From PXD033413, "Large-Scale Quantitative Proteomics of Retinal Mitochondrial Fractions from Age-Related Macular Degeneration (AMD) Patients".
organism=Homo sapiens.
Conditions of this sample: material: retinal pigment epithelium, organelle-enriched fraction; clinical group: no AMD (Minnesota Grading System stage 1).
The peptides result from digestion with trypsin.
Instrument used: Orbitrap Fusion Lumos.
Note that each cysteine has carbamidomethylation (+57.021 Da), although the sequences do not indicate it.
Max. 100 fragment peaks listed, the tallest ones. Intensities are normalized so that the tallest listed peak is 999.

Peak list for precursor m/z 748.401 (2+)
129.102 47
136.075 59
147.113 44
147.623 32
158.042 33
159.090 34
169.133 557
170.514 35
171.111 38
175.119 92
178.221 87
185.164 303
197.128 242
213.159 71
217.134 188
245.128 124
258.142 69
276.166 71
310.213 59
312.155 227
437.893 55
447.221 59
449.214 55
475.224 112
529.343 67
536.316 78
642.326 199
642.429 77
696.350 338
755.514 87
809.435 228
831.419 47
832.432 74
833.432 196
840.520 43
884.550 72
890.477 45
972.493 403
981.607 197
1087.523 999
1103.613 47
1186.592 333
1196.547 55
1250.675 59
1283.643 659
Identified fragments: {"175.119": "y1 +R", "276.166": "y2 +T", "536.316": "y4 +FL", "696.350": "y5 +C", "809.435": "y6 +L", "972.493": "y7 +Y", "1087.523": "y8 +D", "1186.592": "y9 +V", "1283.643": "y10 +P", "642.326": "y10++", "213.159": "b2 +VL", "310.213": "b3 +P", "185.164": "a2", "169.133": "internal-PV-CO", "197.128": "internal-PV", "312.155": "internal-PVD", "136.075": "imm(Y)"}
Leading candidate: VLPVDYLCFLTR
Confidence: 0.99
Also possible: none
Molecular formula: C70H110N16O18S | Theoretical neutral mass: 1494.7905 Da | Share of listed intensity explained: 70% | Backbone bonds with an ion: 9 of 11 | Protein match: 1-phosphatidylinositol 4,5-bisphosphate phosphodiesterase epsilon-1 (PLCE1, Q9P212) | Organism: Homo sapiens | Residues whose order the peaks leave open: V1-L2, F9-L10